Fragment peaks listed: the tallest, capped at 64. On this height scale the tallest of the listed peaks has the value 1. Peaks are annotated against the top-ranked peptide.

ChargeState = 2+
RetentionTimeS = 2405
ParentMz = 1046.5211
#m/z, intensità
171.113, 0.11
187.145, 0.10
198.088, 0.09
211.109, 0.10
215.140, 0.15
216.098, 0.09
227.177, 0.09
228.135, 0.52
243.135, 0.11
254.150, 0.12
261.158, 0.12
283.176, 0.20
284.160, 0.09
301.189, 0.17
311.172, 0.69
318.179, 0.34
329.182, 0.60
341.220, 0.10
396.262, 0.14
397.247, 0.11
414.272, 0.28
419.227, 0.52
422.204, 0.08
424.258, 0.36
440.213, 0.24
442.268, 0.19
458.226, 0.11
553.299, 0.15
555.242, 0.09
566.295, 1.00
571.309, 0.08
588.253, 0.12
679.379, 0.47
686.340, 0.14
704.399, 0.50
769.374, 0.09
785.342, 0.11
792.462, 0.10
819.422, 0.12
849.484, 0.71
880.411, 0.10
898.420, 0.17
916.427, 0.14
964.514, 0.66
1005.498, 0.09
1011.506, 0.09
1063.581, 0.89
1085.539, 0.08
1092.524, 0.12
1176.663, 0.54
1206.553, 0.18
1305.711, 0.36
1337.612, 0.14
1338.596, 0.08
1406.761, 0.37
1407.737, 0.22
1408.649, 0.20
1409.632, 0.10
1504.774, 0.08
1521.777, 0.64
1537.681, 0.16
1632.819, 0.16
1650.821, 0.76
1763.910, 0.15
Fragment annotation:
704.40  y(6)
819.42  y(7)
1005.50  y(9)
1092.52  y(10)
1206.55  y(11)
1337.61  y(12)
1408.65  y(13)
1537.68  y(14)
228.14  b(2)
341.22  b(3)
442.27  b(4)
211.11  b(2)-NH3
424.26  b(4)-H2O
414.27  a(4)
Top hit: VQLTLEAMNSADDPLEAFK [99%]
PTMs: none; Elemental formula: C91H146N22O32S; Monoisotopic mass: 2091.0194 Da; Error: +3.9 ppm; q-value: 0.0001; Measured neutral mass: 2091.028 Da; Order taken from the database: V1-Q2, A11-D12, P14-K19

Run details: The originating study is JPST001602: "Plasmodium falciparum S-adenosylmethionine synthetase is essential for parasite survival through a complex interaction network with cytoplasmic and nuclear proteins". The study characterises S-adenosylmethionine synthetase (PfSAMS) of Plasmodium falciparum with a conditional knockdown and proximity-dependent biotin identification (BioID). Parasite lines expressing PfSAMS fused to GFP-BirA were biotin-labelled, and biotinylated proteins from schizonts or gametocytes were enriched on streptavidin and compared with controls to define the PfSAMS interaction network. Recorded for this sample: organism: Plasmodium falciparum; strain: NF54; extract: streptavidin pull-down of biotinylated proteins; method: nanoLC-MS/MS Orbitrap Exploris 480 DDA positive mode. The protease used was trypsin. These are HCD spectra.